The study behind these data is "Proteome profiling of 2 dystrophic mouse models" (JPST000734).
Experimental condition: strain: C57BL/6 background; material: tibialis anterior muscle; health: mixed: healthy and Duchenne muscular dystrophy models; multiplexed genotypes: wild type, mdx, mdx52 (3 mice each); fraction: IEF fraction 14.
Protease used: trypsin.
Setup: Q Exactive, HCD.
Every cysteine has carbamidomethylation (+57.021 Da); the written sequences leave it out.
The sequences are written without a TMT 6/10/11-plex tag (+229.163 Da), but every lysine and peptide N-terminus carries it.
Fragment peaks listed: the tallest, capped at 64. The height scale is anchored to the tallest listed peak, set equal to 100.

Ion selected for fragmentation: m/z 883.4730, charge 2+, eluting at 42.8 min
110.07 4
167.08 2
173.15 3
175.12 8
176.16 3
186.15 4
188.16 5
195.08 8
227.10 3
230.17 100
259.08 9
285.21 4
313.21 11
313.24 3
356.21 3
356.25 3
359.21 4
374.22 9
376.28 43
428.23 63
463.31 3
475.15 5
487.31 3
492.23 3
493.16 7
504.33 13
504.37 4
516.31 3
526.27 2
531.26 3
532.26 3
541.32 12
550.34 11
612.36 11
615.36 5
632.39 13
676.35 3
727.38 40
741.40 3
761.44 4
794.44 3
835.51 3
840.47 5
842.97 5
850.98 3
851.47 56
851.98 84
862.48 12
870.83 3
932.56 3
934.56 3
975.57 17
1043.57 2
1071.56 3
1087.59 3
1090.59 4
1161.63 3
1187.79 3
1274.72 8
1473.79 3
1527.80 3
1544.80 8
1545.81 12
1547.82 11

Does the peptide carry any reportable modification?
Yes, the peptide bears oxidation on M1.

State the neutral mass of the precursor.
The neutral mass is 1764.931 Da, from (m/z − 1.00728) × 2.

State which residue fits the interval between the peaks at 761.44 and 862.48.
The residue matching the gap of 101.04 is threonine (T), residue mass 101.05.

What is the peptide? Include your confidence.
M(+15.99)DLADLTEQQK
Estimated probability: 99%

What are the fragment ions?
intact tag at 230.17 | y(1) at 376.28 | b(2)-CH4SO at 428.23 | y(2)-NH3 at 487.31 | b(2) at 492.23 | y(2) at 504.33 | b(3)-CH4SO at 541.32 | b(4)-CH4SO at 612.36 | y(3)-NH3 at 615.36 | y(3) at 632.39 | b(4) at 676.35 | b(5)-CH4SO at 727.38 | y(4) at 761.44 | b(6)-CH4SO at 840.47 | p-CH4SO++ at 851.47 | p-CH4SO++ isotope at 851.98 | y(5) at 862.48 | y(6) at 975.57 | y(7) at 1090.59 | y(8) at 1161.63 | y(9) at 1274.72

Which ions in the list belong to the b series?
b2 and b4.

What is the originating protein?
Mitochondrial ribosome-associated GTPase 1 (Mtg1, Q8R2R6), residues 84 to 94.

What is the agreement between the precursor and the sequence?
The mass error is -1.1 ppm, as the calculated m/z is 883.4739.

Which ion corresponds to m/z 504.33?
m/z 504.33, ion y(2), the last 2 residues (QK), charge 1+.